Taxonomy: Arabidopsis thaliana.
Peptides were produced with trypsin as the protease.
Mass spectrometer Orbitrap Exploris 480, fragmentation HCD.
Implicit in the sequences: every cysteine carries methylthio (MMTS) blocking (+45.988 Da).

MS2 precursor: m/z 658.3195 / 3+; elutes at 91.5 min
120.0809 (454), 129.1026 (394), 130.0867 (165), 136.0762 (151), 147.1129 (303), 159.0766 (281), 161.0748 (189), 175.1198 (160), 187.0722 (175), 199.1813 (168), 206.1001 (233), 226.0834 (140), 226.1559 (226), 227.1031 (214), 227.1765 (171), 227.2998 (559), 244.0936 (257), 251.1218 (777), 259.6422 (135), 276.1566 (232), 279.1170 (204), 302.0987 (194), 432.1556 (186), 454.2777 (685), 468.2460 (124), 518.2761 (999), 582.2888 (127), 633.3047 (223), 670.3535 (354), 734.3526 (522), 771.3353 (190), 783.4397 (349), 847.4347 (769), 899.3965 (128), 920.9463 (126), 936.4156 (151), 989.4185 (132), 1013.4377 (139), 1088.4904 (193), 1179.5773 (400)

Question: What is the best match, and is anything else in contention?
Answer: GMQDPEIQNILTDPVM[Oxidation]R 0.99

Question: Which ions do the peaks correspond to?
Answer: 175.12: y1 +R, 518.28: y4 +PVM[Oxidation], 259.64: y4^2, 633.30: y5 +D, 734.35: y6 +T, 847.43: y7 +L, 432.16: b4, 771.34: b7 +PEI, 899.40: b8 +Q, 1013.44: b9 +N, 454.28: y4-CH4SO, 670.35: y6-CH4SO, 783.44: y7-CH4SO, 161.07: a2, 468.25: internal-PEIQ, 582.29: internal-PEIQN

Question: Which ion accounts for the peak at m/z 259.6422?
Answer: Ion y4^2 is the peak at m/z 259.6422: the last 4 residues (PVMR), charge 2+.

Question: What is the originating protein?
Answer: Hsp70-Hsp90 organizing protein 1 (HOP1, Q9LNB6), residues 518 to 534 (other genes whose proteins hold it: 4).